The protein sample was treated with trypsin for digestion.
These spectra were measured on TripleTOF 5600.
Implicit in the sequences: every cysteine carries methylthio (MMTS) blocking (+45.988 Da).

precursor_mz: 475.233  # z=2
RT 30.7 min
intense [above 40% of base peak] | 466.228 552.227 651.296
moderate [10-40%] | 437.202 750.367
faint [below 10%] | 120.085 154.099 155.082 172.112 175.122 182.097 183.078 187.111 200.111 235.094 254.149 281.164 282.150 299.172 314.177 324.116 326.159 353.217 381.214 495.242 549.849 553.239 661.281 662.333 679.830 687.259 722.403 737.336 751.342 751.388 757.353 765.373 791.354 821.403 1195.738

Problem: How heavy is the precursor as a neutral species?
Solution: 948.451 Da, which is the difference m/z − 1.00728 multiplied by 2.

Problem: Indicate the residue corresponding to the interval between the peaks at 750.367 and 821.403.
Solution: Gap of 71.036 observed, consistent with residue mass 71.037 for alanine (A).

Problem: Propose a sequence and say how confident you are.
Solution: QAVVDICR
Chance of being right: 99%

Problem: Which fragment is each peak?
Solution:
| m/z | ion |
|---|---|
| 172.112 | a2 |
| 175.122 | y1 |
| 182.097 | b2-H2O |
| 183.078 | b2-NH3 |
| 281.164 | b3-H2O |
| 282.150 | b3-NH3 |
| 299.172 | b3 |
| 314.177 | int VVD |
| 324.116 | y2 |
| 381.214 | b4-NH3 |
| 437.202 | y3 |
| 466.228 | precursor-H2O++ |
| 552.227 | y4 |
| 553.239 | y4 iso1 |
| 651.296 | y5 |
| 750.367 | y6 |
| 821.403 | y7 |

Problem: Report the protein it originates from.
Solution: Dynamin, putative (Tb03.48K5.290, Q582R3), residues 450 to 457 (not unique: other genes encoding it, 1).

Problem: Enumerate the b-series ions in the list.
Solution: b3.

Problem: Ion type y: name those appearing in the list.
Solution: y1, y2, y3, y4, y5, y6 and y7.

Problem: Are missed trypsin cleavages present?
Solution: The peptide contains none.